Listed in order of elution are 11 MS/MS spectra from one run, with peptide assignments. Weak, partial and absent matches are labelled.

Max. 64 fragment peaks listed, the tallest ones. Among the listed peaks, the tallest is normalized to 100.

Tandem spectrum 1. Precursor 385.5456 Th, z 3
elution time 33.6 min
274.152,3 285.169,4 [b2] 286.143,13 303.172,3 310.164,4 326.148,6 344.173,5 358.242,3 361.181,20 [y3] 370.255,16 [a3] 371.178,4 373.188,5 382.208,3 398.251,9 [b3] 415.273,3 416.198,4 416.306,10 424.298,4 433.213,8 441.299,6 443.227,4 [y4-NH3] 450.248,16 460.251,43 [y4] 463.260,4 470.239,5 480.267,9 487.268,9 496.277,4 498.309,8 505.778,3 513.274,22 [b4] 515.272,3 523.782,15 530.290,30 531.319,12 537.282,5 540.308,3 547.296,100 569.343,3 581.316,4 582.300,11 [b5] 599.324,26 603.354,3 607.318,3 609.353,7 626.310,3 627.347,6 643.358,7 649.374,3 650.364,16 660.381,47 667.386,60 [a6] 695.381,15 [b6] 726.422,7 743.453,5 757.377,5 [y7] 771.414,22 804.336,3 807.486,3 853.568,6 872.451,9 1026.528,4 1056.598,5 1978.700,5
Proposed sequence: RQLDS[Dehydrated]IVGER 85%; or something unlisted 15%
Neutral mass: 1153.615 Da

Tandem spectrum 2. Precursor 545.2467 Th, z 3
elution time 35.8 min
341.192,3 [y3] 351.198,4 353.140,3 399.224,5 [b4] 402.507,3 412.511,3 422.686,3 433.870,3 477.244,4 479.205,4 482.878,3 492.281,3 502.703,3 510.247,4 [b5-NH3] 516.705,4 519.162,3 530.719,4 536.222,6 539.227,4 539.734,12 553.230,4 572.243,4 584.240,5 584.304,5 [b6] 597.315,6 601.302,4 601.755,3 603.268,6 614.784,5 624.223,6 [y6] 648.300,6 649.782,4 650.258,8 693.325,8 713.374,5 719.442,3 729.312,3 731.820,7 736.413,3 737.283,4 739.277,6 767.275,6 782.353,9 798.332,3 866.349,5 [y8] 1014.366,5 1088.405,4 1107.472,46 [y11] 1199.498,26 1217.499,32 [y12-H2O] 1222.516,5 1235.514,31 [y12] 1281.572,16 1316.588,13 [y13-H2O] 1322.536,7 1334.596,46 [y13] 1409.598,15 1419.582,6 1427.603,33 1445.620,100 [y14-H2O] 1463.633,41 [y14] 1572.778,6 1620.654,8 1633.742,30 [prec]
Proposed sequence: AVEVQGPSLESGDHGK plus an aluminium ion in place of three protons (+23.958 Da), site not determined 90%
Species: Homo sapiens
Neutral mass: 1632.718 Da

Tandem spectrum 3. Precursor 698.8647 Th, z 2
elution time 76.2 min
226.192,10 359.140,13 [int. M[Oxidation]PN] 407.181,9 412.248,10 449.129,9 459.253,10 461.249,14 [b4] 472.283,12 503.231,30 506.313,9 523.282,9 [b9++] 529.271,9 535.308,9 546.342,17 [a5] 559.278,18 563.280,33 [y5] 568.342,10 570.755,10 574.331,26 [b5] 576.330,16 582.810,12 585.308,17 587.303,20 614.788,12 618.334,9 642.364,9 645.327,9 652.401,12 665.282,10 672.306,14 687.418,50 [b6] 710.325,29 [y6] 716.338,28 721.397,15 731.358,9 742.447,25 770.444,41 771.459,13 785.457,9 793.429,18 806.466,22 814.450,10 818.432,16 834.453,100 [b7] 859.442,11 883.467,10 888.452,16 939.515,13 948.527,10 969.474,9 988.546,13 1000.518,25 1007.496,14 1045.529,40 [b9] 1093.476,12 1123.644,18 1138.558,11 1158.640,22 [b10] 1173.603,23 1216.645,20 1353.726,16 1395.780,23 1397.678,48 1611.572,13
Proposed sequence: FKGQILM[Oxidation]PNIGY 99%
Species: Homo sapiens
Neutral mass: 1395.715 Da

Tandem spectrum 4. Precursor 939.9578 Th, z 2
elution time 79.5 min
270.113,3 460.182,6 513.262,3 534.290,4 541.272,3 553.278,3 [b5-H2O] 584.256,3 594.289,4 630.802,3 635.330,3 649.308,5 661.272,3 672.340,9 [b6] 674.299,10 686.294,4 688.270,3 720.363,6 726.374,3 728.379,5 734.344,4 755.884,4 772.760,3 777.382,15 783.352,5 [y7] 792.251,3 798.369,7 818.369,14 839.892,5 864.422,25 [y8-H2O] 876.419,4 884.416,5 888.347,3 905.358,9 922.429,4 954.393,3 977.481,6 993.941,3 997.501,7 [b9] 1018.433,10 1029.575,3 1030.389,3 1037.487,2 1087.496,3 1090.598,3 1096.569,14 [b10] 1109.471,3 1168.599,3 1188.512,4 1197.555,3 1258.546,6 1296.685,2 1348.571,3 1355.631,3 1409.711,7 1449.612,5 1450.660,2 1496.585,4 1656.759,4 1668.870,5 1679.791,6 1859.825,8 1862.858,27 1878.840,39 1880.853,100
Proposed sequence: LVPNM[Oxidation]TPEVVGEQVTSY 55%; or LVP[Oxidation]NMTPEVVGEQVTSY 5%; or something unlisted 40%
These differ only in where the modification sits.
Neutral mass: 1877.901 Da

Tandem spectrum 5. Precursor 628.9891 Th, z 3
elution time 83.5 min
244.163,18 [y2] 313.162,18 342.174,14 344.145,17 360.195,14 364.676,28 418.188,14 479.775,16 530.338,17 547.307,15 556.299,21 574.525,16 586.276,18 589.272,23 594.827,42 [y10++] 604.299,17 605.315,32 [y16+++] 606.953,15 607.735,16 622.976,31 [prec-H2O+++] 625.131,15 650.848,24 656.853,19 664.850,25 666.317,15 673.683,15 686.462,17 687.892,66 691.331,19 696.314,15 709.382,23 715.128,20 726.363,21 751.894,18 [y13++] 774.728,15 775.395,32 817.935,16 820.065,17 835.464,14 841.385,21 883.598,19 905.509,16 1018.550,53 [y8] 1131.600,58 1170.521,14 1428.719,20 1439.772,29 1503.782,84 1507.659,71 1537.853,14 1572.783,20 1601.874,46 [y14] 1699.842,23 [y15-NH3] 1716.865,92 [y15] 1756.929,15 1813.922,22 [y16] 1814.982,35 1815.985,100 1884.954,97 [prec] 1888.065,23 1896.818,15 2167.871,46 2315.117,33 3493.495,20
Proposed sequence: APDVEGQGLDW[Dioxidation]SLKIPK 35%; or something unlisted 65%
Neutral mass: 1883.945 Da

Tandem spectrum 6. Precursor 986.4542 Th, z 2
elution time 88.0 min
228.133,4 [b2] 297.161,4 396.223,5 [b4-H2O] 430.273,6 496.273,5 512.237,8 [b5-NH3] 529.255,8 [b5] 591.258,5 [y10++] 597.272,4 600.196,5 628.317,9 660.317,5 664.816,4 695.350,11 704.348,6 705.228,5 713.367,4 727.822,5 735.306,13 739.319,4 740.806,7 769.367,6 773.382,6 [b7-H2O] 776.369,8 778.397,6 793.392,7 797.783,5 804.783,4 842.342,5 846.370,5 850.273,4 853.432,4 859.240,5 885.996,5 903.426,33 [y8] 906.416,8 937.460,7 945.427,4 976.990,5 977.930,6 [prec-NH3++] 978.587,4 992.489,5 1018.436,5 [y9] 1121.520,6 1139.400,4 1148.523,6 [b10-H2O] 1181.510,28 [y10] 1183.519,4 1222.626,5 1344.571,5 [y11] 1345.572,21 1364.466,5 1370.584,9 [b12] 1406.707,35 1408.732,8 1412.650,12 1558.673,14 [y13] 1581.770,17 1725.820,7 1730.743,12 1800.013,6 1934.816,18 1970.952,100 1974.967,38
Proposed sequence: NLSVDVYYDPM[Oxidation]GNP[Oxidation]LDK 40%; or NLSVDVYYDP[Oxidation]M[Oxidation]GNPLDK 30%; or something unlisted 30%
These differ only in where the modification sits.
Neutral mass: 1970.894 Da

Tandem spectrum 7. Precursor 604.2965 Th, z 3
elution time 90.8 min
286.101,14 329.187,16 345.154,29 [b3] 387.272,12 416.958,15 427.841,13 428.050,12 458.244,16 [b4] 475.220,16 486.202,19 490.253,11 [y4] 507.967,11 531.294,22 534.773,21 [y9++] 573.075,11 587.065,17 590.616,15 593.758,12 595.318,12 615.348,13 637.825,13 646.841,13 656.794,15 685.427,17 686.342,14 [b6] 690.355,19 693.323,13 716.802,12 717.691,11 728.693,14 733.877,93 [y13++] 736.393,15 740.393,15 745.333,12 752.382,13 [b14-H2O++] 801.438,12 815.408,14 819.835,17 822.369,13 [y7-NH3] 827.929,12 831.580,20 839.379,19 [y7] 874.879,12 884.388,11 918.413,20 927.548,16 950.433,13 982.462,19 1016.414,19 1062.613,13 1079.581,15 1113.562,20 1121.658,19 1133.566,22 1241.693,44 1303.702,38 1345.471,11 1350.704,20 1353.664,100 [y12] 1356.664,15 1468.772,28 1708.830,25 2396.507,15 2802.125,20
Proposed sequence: TGWLLDGTKFDSSLDR 55%; or something unlisted 45%
Neutral mass: 1809.868 Da

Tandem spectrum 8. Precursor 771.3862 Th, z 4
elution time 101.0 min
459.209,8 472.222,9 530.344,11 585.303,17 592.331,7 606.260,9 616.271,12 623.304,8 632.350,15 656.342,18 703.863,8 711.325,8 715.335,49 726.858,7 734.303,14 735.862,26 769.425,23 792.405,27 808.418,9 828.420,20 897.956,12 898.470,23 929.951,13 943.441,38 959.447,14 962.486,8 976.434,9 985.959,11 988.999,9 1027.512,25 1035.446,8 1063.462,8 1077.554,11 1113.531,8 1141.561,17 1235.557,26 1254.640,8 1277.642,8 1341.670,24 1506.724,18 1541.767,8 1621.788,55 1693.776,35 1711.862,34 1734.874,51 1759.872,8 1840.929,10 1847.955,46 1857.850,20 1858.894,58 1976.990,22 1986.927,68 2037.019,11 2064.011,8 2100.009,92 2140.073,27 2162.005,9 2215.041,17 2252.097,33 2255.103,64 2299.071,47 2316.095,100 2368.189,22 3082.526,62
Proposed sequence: none found
Neutral mass: 3081.516 Da

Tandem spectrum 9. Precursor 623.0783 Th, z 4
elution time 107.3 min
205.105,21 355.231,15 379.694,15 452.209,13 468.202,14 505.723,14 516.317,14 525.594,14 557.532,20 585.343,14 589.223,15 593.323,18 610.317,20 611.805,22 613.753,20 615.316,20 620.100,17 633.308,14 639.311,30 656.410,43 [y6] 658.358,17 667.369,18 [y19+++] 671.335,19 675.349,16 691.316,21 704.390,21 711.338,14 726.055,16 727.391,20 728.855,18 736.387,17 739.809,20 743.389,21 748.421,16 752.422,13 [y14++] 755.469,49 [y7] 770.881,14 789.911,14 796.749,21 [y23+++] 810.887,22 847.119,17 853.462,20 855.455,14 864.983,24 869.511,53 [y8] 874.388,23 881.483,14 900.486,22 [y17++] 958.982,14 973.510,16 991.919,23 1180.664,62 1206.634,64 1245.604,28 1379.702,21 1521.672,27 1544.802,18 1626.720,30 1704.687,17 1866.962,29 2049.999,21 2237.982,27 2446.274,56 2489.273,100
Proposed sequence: TPSFGISAPQVSIPDVNVNLKGPK, carrying an aluminium ion in place of three protons (+23.958 Da) at an undetermined site 40%; or something unlisted 60%
Neutral mass: 2488.284 Da

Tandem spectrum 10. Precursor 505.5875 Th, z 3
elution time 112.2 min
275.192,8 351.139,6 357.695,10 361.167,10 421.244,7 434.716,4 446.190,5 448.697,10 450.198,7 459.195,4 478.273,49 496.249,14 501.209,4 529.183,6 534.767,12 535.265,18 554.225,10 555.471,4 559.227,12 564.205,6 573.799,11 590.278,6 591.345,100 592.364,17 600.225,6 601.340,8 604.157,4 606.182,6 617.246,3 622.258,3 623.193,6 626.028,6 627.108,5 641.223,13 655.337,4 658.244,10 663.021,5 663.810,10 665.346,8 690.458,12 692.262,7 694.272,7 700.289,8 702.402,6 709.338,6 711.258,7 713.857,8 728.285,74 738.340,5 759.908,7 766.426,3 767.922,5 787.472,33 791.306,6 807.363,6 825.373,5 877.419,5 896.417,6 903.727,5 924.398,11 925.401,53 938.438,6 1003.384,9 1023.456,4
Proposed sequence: unknown
Neutral mass: 1513.741 Da

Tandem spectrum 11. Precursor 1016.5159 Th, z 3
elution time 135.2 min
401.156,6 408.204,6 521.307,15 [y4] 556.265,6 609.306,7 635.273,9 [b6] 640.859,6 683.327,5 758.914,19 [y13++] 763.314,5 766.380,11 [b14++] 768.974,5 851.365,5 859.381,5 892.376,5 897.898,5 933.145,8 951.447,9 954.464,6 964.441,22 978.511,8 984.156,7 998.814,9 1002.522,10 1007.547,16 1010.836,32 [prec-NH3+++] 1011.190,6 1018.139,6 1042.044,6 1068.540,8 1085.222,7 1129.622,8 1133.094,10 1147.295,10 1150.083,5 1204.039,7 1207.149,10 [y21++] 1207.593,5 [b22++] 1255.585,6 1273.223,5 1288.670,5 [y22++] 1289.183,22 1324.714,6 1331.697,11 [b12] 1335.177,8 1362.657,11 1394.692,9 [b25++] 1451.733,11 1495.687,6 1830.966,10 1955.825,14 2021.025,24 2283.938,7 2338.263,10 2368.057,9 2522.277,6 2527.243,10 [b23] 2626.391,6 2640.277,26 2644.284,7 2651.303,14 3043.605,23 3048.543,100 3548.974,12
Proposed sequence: DVDAAYLNKVELEAKVDSLND[Dehydrated]EINFLK 10%; or DVDAAYLNKVELEAKVD[Dehydrated]SLNDEINFLK 10%; or DVDAAYLNKVELEAKVDS[Dehydrated]LNDEINFLK 10%; or DVDAAYLNKVELEAKVDSLNDE[Dehydrated]INFLK 5%; or something unlisted 65%
These differ only in where the modification sits.
Neutral mass: 3046.526 Da

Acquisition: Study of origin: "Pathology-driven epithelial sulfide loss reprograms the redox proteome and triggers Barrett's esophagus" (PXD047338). organism=Homo sapiens. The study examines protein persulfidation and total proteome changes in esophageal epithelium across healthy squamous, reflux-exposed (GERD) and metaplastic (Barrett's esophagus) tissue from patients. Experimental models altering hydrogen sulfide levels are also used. The digestion used trypsin. Data were collected on timsTOF Pro 2.